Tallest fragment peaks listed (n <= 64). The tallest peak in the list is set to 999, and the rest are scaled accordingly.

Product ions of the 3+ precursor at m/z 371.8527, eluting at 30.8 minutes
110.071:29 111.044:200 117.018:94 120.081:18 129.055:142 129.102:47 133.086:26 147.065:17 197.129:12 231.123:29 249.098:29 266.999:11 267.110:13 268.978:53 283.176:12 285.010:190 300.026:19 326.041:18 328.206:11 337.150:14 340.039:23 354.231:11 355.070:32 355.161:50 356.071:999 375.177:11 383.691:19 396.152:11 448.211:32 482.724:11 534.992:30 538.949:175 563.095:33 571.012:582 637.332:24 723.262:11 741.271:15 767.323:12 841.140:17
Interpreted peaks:
637.332 → b5
383.691 → b6 2+
448.211 → b7 2+
375.177 → b6-NH3 2+
482.724 → b8-H2O 2+
110.071 → imm H
Peptide call: KLEEHEESL, 90%
Modified residues: none; Formula: C47H76N12O19; Error: +1.2 ppm; Cleavages seen: 3 of 8; From protein: Golgin subfamily B member 1 (GOLGB1, Q14789); Location: 260-268; Taxon: Homo sapiens; Measured neutral mass: 1112.536 Da; Order taken from the database: K1-H5, S8-L9

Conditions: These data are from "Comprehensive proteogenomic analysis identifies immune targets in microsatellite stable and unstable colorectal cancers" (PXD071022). This sample is of Homo sapiens origin. Recorded for this sample: material: primary tumor tissue (colon); clinical group: mucinous adenocarcinoma; extract: HLA class I peptides (W6/32 immunoprecipitation). No protease was added before measurement. Source instrument: Orbitrap Ascend.